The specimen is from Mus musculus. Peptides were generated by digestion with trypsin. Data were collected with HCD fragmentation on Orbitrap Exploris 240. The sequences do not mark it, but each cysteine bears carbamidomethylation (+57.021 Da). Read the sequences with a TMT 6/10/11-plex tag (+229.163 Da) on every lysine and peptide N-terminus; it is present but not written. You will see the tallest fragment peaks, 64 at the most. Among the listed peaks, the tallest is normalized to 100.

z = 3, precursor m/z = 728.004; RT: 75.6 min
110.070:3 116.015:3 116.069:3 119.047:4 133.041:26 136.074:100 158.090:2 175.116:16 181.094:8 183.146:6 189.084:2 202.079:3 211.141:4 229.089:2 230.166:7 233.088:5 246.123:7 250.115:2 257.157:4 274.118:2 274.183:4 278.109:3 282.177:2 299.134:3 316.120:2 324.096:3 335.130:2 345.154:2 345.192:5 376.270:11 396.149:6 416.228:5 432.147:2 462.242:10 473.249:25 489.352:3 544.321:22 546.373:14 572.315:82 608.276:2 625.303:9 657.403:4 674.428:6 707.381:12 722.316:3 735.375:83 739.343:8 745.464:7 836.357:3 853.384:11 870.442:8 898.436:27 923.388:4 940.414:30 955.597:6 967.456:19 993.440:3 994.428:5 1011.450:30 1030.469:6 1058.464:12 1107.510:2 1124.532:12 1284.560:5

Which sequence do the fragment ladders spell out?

The precursor has m/z 728.004 and charge 3+, which gives a neutral mass of 2180.990 Da.

y series read C-terminus first; origin at water plus a proton (19.018):
y1 175.116: +156.098 = R
y2 274.183: +99.067 = V
y4 462.242: +188.059 = a gap that fits G + M (order open)
y5 625.303: +163.061 = Y
y6 739.343: +114.040 = N
y7 853.384: +114.041 = N
y8 940.414: +87.030 = S
y9 1011.450: +71.036 = A
y10 1124.532: +113.082 = L/I
y11 1284.560: +160.028 = C(+57.02)
From the last y ion up to MH+: 897.44 = residues left unassigned

b series, N-terminal end first, starting from the mass of a proton (1.007):
b1 345.192: +344.185 = D with the terminal +229.16
b2 416.228: +71.036 = A
b3 473.249: +57.021 = G
b4 572.315: +99.066 = V
b5 735.375: +163.060 = Y
b6 898.436: +163.061 = Y
b7 1058.464: +160.028 = C(+57.02)

These steps get as far as DAGVYYCLASNNY{188.059}VR, leaving the gaps open. Mass does not tell L from I, so L stands for either.

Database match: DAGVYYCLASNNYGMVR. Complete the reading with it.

The gap of 188.059 is GM, calculated 188.062.
The peptide's calculated mass is 2181.019 Da.

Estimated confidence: very strong, 99%
Peak annotations:
- y1, 175.116
- y2, 274.183
- y4, 462.242
- y5, 625.303
- y6, 739.343
- y7, 853.384
- y8, 940.414
- y9, 1011.450
- y10, 1124.532
- y11, 1284.560
- b1, 345.192
- b2, 416.228
- b3, 473.249
- b4, 572.315
- b5, 735.375
- b6, 898.436
- b7, 1058.464
- y1-NH3, 158.090
- y2-NH3, 257.157
- y5-NH3, 608.276
- y6-NH3, 722.316
- y7-NH3, 836.357
- y8-NH3, 923.388
- y9-H2O, 993.440
- y9-NH3, 994.428
- y10-NH3, 1107.510
- a4, 544.321
- a5, 707.381
- a6, 870.442
- a7, 1030.469
- int. SN, 202.079
- int. NN, 229.089
- int. CL-CO, 246.123
- int. NY-CO, 250.115
- int. CL, 274.118
- int. NY, 278.109
- int. SNN, 316.120
- int. YC, 324.096
- int. NYG, 335.130
- int. CLA, 345.154
- immonium C(cam), 133.041
- immonium Y, 136.074
- whole tag, 230.166